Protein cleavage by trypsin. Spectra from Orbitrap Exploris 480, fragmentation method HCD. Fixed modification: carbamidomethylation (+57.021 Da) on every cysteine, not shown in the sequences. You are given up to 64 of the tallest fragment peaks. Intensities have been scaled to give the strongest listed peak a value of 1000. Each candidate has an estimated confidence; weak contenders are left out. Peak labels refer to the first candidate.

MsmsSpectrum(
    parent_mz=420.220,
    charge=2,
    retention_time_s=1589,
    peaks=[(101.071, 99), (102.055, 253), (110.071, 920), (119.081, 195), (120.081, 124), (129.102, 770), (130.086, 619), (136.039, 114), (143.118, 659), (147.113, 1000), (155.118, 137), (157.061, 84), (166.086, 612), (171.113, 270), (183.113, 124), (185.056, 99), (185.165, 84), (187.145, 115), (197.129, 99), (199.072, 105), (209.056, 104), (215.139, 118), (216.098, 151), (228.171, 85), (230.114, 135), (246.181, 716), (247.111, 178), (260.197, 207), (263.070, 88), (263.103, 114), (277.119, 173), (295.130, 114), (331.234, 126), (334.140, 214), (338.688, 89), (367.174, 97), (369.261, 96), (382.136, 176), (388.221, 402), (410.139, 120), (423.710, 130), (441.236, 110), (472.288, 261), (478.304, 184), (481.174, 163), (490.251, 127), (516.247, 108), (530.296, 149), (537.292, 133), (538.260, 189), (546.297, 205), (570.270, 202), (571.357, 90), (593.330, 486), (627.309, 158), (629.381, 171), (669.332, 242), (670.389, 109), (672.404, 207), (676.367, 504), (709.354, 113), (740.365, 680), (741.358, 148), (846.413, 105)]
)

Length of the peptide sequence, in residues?
7 residues in total.

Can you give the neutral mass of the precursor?
From (m/z − 1.00728) × 2 we get 838.425 Da.

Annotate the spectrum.
147.113 y1; 260.197 y2; 331.234 y3; 478.304 y4; 593.330 y5; 740.365 y6; 247.111 b2; 129.102 y1-H2O; 130.086 y1-NH3; 676.367 y6-CH4SO; 183.113 b2-CH4SO; 516.247 b5-CH4SO; 334.140 a3; 388.221 parent-CH4SO^2+; 410.139 int(M[Oxidation]DF); 481.174 int(M[Oxidation]DFA); 120.081 imm(F)

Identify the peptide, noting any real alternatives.
VM[Oxidation]DFALK [very high]

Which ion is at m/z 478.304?
At m/z 478.304 the ion is y4, which denotes the last 4 residues (FALK), charge 1+.